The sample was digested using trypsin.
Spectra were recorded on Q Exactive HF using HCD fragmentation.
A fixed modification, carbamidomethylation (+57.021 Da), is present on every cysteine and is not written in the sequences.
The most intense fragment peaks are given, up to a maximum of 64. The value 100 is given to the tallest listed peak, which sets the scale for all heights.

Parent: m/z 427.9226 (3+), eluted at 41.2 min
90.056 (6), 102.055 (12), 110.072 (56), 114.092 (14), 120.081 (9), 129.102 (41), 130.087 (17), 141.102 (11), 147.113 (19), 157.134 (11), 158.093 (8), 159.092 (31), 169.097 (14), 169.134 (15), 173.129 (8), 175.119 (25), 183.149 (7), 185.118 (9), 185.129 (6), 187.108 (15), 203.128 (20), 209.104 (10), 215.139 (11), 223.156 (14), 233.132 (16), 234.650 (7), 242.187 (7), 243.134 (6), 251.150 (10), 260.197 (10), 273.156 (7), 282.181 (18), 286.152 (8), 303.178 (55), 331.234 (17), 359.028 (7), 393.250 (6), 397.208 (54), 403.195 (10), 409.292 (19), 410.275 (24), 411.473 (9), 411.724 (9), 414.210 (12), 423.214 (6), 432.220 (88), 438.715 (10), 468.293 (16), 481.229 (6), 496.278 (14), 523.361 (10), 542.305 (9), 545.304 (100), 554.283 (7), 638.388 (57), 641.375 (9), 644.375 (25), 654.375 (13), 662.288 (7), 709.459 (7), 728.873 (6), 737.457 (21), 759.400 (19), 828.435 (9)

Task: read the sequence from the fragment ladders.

Precursor neutral mass is 1280.746 Da (m/z 427.9226, charge state 3+).

y series (read from the C-terminus; start 19.018, water plus a proton):
y1 175.119: +156.101 = R
y2 303.178: +128.059 = Q
y3 432.220: +129.042 = E
y4 545.304: +113.084 = L/I
y5 644.375: +99.071 = V
y6 759.400: +115.025 = D
Intact peptide (MH+) less the final y ion: 522.35 = a gap (residues unknown)

With a proton (1.007) as the starting point, the b ladder from the N-terminus reads:
b2 242.187: +241.180 = a gap that may be K + L/I (this step gives no order)
b4 410.275: +168.088 = a gap that may be A + P (this step gives no order)
b5 523.361: +113.086 = L/I
b6 638.388: +115.027 = D
b7 737.457: +99.069 = V

Putting the steps together: {241.180}{168.088}LDVLEQR. This is not a full sequence. Any L could be I.

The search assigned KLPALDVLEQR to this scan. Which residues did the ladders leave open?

Gap 241.180 -> KL (241.179)
Gap 168.088 -> PA (168.090)
The peptide's calculated mass is 1280.745 Da.

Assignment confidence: near certain, 99%
Ions assigned: E immonium = 102.055 | internal PA-28 = 141.102 | internal AL-28 = 157.134 | y1-17 = 158.093 | internal PA = 169.097 | y1 = 175.119 | internal AL = 185.129 | internal LE-28 = 215.139 | b2 = 242.187 | internal LE = 243.134 | y4^2 = 273.156 | internal LPA = 282.181 | y2-17 = 286.152 | y2 = 303.178 | b4-17 = 393.250 | internal PALD = 397.208 | b4 = 410.275 | y3-18 = 414.210 | y3 = 432.220 | internal PALDV = 496.278 | b5 = 523.361 | y4 = 545.304 | b6 = 638.388 | y5 = 644.375 | a7 = 709.459 | b7 = 737.457 | y6 = 759.400